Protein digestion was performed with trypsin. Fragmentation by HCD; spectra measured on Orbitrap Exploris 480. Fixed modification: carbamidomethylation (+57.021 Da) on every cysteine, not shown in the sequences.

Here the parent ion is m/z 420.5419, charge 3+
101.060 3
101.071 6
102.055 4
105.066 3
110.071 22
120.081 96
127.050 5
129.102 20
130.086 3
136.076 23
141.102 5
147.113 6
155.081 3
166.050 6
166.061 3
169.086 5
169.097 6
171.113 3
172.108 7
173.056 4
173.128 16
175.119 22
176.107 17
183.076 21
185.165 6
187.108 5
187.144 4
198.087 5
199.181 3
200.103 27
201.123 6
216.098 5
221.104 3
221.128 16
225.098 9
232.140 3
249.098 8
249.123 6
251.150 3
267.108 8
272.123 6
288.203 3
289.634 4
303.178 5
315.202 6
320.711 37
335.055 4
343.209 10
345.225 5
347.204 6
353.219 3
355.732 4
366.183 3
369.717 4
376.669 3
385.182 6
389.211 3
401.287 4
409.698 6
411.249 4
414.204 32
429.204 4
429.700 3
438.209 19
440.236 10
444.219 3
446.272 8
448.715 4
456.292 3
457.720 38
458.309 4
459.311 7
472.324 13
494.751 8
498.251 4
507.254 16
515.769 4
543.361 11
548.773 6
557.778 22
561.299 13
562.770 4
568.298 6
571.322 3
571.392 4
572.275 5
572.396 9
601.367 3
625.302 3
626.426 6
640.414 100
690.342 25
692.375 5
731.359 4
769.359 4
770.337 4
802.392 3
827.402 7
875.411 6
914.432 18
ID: GDVLGSYQHGAR
Match confidence: 0.99
Other contenders: nothing close
Modified residues: none; Mass error: -1.3 ppm; Explained intensity: 16%; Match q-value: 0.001; Precursor neutral mass: 1258.604 Da; Order not shown by the fragments: G1-D2, G10-A11
Identified fragments: {"101.07": "Imm-Q", "110.07": "Imm-H", "136.08": "Imm-Y", "173.06": "b2", "175.12": "y1", "272.12": "b3", "303.18": "y3", "366.18": "y6^2", "409.70": "y7^2", "429.20": "y8-H2O^2", "429.70": "y8-NH3^2", "438.21": "y8^2", "440.24": "y4", "494.75": "y9^2", "568.30": "y5", "731.36": "y6", "875.41": "y8"}